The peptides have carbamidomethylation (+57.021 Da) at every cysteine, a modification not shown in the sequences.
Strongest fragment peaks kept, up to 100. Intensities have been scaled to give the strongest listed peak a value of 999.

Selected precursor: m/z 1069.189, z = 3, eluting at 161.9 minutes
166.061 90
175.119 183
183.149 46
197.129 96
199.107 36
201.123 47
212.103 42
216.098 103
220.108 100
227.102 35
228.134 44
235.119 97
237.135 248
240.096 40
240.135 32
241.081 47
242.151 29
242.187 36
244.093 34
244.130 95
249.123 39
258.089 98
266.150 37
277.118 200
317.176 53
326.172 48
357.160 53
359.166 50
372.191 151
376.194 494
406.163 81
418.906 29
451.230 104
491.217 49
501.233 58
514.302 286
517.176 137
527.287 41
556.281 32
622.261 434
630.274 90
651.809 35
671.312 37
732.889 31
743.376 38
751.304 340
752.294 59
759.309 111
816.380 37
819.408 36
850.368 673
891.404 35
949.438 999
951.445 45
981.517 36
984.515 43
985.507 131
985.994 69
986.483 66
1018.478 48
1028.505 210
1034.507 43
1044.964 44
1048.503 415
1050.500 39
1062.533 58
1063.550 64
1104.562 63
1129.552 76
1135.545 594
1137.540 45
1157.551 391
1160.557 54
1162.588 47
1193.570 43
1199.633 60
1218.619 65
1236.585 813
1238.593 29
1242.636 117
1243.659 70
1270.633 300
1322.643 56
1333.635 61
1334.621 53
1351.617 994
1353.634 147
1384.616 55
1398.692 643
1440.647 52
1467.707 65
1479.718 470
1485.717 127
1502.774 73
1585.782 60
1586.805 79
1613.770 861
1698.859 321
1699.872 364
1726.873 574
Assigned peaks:
| m/z | ion |
|---|---|
| 175.119 | y1 +R |
| 376.194 | y3 +NS |
| 491.217 | y4 +D |
| 622.261 | y5 +M |
| 751.304 | y6 +E |
| 850.368 | y7 +V |
| 949.438 | y8 +V |
| 1048.503 | y9 +V |
| 1135.545 | y10 +S |
| 1236.585 | y11 +T |
| 1351.617 | y12 +D |
| 1479.718 | y13 +K |
| 372.191 | b3 +(-17.03)-QIF |
| 501.233 | b4 +E |
| 630.274 | b5 +E |
| 759.309 | b6 +E |
| 1028.505 | b8 +IR |
| 1157.551 | b9 +E |
| 1270.633 | b10 +L |
| 1398.692 | b11 +Q |
| 1485.717 | b12 +S |
| 743.376 | b12²⁺ |
| 1613.770 | b13 +Q |
| 1726.873 | b14 +I |
| 985.507 | b16²⁺ +KD |
| 359.166 | y3-NH3 |
| 1467.707 | b12-H2O |
| 197.129 | a2 |
| 1129.552 | a9 |
| 1242.636 | a10 |
| 1585.782 | a13 |
| 1698.859 | a14 |
| 216.098 | QS internal |
| 242.151 | LQ internal |
| 242.187 | IK internal |
| 244.130 | KD internal |
| 249.123 | FE-CO internal |
| 277.118 | FE internal |
| 406.163 | FEE internal |
| 1699.872 | a14 isotope |
What it could be:
1. (-17.03)-QIFEEEIRELQSQIKDTSVVVEMDNSR [good]
Elemental formula: C136H221N37O50S | Calculated mass: 3204.5609 Da | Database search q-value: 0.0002

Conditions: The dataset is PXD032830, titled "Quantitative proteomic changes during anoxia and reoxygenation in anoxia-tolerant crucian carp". The sample: organism: Carassius carassius. Peptides were produced with trypsin as the protease. The measurements were made on Q Exactive.